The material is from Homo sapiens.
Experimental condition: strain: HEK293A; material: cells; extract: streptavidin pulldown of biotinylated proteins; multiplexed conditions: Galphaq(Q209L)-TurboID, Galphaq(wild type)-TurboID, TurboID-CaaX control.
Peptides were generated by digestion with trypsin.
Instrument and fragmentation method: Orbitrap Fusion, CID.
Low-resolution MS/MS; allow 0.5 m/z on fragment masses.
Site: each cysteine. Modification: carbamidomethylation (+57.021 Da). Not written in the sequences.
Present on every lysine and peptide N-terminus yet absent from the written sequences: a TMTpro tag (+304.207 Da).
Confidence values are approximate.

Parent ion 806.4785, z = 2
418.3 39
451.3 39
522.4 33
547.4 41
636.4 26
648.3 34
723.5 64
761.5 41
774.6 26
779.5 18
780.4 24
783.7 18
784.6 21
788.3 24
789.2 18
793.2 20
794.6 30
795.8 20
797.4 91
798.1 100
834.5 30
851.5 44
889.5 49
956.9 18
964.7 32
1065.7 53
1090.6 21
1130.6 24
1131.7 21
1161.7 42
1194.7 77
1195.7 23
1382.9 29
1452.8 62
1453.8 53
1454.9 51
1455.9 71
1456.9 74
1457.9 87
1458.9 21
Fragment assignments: y1 = 451.3 | y2 = 522.4 | y3 = 636.4 | y4 = 723.5 | y5 = 851.5 | y6 = 964.7 | y7 = 1065.7 | y8 = 1194.7 | b1 = 418.3 | b2 = 547.4 | b3 = 648.3 | b4 = 761.5 | b5 = 889.5 | b7 = 1090.6 | b8 = 1161.7 | precursor-H2O²⁺ = 797.4 | y8 M+1 = 1195.7
Matches:
* IETLQSNAK (confidence 0.99)
Molecular formula: C58[13C]14H124N14[15N]4O22 | Theoretical neutral mass: 1610.9489 Da | Precursor error: -4.0 ppm | Intensity explained: 46% | Cleavages seen: 8 of 8 | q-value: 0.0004 | From protein: GRIP and coiled-coil domain-containing protein 2 (GCC2, Q8IWJ2) | Protein positions: 1075-1083 | Species: Homo sapiens | Residues whose order the peaks leave open: none